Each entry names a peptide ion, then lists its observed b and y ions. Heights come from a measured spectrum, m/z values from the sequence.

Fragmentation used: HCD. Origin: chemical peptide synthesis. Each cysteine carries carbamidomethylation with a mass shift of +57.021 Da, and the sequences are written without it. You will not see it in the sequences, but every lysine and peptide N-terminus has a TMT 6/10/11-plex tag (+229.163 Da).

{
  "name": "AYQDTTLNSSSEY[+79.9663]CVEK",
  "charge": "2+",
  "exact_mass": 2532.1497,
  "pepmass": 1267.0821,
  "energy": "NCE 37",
  "mzs": [301.207, 376.276, 464.271, 505.318, 592.329, 604.387, 707.356, 764.417, 808.404, 909.452, 1007.447, 1022.536, 1136.578, 1397.586, 1511.629, 1526.717, 1624.713, 1826.808],
  "intensities": [63, 80, 41, 44, 28, 17, 100, 28, 24, 35, 13, 26, 23, 10, 10, 6, 6, 6],
  "annotation": ["b1", "y1", "b2", "y2", "b3", "y3", "b4", "y4", "b5", "b6", "y5", "b7", "b8", "y9", "y10", "b12", "y11", "y13"]
}

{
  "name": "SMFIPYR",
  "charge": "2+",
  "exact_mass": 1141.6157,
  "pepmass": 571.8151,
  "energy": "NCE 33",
  "mzs": [175.119, 317.202, 435.235, 448.243, 548.319, 595.311, 695.388, 708.395, 805.448, 826.428, 968.511],
  "intensities": [73, 16, 22, 16, 5, 80, 11, 100, 3, 12, 16],
  "annotation": ["y1", "b1", "y3", "b2", "y4", "b3", "y5", "b4", "b5", "y6", "b6"]
}

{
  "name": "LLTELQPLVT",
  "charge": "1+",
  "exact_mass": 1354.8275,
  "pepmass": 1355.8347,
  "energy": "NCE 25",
  "mzs": [343.254, 429.271, 456.338, 686.429, 799.513, 927.571, 1024.624, 1137.708, 1236.776],
  "intensities": [3, 3, 4, 14, 24, 100, 2, 12, 30],
  "annotation": ["b1", "y4", "b2", "b4", "b5", "b6", "b7", "b8", "b9"]
}

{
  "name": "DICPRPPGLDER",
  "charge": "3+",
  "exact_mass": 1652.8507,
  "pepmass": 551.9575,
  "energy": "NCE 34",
  "mzs": [175.119, 304.162, 345.197, 392.203, 436.237, 458.281, 518.780, 561.800, 618.312, 655.338, 675.856, 686.347, 740.377, 783.400],
  "intensities": [12, 66, 7, 5, 12, 3, 2, 2, 9, 8, 100, 3, 8, 9],
  "annotation": ["y1", "y2", "b1", "y7^2+", "b5^2+", "b2", "y9^2+", "b8^2+", "b3", "y11^2+", "b10^2+", "y6", "b11^2+", "y7"]
}

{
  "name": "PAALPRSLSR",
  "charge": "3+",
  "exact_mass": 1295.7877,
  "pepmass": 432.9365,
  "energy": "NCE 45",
  "mzs": [175.119, 262.151, 327.223, 358.214, 375.235, 398.260, 414.756, 418.271, 450.275, 461.787, 462.267, 469.297, 485.793, 582.381, 715.421, 899.542],
  "intensities": [53, 8, 3, 8, 5, 100, 1, 5, 3, 1, 24, 72, 3, 12, 3, 1],
  "annotation": ["y1", "y2", "b1", "y6^2+", "y3", "b2", "y7^2+", "b6^2+", "y8^2+", "b7^2+", "y4", "b3", "y9^2+", "b4", "y6", "y8"]
}

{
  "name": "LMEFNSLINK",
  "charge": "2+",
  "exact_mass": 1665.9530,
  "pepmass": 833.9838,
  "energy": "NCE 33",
  "mzs": [343.254, 376.276, 474.295, 490.319, 603.337, 716.487, 750.406, 803.519, 864.449, 917.562, 951.481, 1177.649, 1193.673, 1291.692, 1324.713],
  "intensities": [100, 61, 51, 93, 60, 26, 29, 35, 33, 33, 32, 37, 25, 14, 41],
  "annotation": ["b1", "y1", "b2", "y2", "b3", "y4", "b4", "y5", "b5", "y6", "b6", "b8", "y8", "b9", "y9"]
}

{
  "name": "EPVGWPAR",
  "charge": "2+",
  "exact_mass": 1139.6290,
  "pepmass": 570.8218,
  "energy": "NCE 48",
  "mzs": [175.119, 246.156, 343.209, 359.213, 456.266, 529.288, 555.334, 586.310, 612.355, 685.378, 782.431, 798.435],
  "intensities": [96, 2, 35, 100, 23, 7, 26, 18, 63, 6, 54, 8],
  "annotation": ["y1", "y2", "y3", "b1", "b2", "y4", "b3", "y5", "b4", "y6", "y7", "b5"]
}